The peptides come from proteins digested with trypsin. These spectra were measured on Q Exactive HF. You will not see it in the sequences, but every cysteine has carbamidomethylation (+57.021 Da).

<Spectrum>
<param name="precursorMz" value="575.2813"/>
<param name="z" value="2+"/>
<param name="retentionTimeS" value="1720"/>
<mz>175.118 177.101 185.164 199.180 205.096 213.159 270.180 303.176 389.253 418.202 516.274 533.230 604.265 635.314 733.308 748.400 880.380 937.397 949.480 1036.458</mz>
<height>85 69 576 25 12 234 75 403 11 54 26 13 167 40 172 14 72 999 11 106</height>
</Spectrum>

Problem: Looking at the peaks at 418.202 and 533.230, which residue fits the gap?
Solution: Subtraction gives 115.028, which matches the residue mass of aspartate (D) (115.027).

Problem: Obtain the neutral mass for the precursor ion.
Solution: The m/z less the proton mass (1.00728), all multiplied by 2, is 1148.548 Da.

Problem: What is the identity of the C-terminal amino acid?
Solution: Arginine [R].

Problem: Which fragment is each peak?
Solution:
m/z 175.118: y1
m/z 177.101: int GF-CO
m/z 185.164: a2
m/z 205.096: int GF
m/z 213.159: b2
m/z 270.180: b3
m/z 303.176: y2
m/z 418.202: y3
m/z 533.230: y4
m/z 604.265: y5
m/z 733.308: y6
m/z 880.380: y7
m/z 937.397: y8
m/z 1036.458: y9

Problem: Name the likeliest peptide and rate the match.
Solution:
* IVGFEADDQR (secure, 99%)

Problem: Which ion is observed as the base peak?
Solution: For m/z 937.397, the assignment is y8: the last 8 residues (GFEADDQR), charge 1+.

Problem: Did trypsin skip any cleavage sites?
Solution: No missed sites.

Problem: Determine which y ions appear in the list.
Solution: y1, y2, y3, y4, y5, y6, y7, y8 and y9.